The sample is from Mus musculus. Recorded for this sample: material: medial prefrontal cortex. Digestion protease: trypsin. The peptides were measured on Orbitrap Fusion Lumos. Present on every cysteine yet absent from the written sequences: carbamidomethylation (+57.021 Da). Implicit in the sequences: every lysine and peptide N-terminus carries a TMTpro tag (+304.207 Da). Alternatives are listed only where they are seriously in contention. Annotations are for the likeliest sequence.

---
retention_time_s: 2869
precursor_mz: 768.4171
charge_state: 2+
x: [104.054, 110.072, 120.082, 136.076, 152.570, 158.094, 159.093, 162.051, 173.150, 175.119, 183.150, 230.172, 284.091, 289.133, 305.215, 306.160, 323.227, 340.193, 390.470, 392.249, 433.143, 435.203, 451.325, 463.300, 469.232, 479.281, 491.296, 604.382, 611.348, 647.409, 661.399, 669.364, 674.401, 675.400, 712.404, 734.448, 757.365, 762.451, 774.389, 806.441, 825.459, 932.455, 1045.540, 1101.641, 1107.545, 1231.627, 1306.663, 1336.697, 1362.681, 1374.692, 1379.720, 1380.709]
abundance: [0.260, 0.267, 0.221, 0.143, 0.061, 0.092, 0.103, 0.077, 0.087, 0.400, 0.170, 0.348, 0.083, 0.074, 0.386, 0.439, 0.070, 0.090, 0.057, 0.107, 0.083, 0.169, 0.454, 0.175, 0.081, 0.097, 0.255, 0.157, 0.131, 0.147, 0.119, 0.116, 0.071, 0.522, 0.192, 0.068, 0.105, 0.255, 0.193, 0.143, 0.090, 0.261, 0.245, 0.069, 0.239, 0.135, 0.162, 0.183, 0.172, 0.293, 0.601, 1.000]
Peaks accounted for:
M immonium	104.054
y1-NH3	158.094
W immonium	159.093
y1	175.119
y2-NH3	289.133
intact tag	305.215
y2	306.160
y3	435.203
a1	463.300
int PIEE	469.232
b1	491.296
b2	604.382
b3	661.399
y6-NH3	757.365
b4	762.451
y6	774.389
y8	932.455
y9	1045.540
b7	1101.641
Peptide candidates:
#1 WLGTPIEEMR (0.99)
Calculated mass: 1534.8138 Da
Precursor mass error: +3.8 ppm
Explained intensity: 37%
Backbone bonds with an ion: 7 of 9
Protein match: Poly(ADP-ribose) glycohydrolase (Parg, O88622)
Taxon: Mus musculus
Order not shown by the fragments: P5-E7